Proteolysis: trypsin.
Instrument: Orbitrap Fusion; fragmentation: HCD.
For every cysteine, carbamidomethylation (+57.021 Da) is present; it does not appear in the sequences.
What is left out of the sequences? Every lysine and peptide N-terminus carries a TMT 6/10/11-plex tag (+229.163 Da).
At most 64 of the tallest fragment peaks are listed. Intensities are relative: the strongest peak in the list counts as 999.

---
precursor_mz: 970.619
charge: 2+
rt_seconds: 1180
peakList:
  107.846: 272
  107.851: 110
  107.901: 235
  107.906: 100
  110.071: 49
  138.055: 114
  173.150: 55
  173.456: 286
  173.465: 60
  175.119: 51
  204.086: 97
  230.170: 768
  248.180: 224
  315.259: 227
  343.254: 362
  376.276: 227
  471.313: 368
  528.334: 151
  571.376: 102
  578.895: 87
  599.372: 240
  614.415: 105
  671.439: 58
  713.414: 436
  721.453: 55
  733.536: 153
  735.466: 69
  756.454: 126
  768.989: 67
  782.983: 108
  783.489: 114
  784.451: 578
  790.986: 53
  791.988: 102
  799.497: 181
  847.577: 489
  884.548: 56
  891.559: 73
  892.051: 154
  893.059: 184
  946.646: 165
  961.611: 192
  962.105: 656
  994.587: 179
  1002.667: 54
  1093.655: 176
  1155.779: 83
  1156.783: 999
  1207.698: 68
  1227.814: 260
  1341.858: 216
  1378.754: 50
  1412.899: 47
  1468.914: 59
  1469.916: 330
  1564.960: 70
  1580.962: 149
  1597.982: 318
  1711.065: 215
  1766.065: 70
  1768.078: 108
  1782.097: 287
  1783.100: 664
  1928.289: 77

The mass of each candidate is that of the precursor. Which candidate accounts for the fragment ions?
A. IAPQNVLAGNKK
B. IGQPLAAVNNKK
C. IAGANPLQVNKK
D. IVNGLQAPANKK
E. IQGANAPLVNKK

E, namely IQGANAPLVNKK. Matched b and y ions by option: 10 for A, 13 for B, 15 for C, 10 for D and 26 for E.

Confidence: high
Ion assignments:
1156.783 y6
230.170 cleaved tag
962.105 precursor-NH3^2
784.451 b6
847.577 y3
713.414 b5
471.313 b2
343.254 b1
1469.916 y10
1597.982 y11
1227.814 y7
599.372 b4
315.259 a1
376.276 y1
1341.858 y8
961.611 precursor-H2O^2
799.497 y11^2
994.587 b8
1093.655 b9
946.646 y4
733.536 y2
528.334 b3
1580.962 y11-NH3
756.454 a6
783.489 b11^2 M+1
782.983 b11^2
614.415 y7^2
571.376 a4
578.895 y6^2
1564.960 b11
735.466 y10^2
1207.698 b10
671.439 y8^2
790.986 y11-NH3^2
1412.899 y9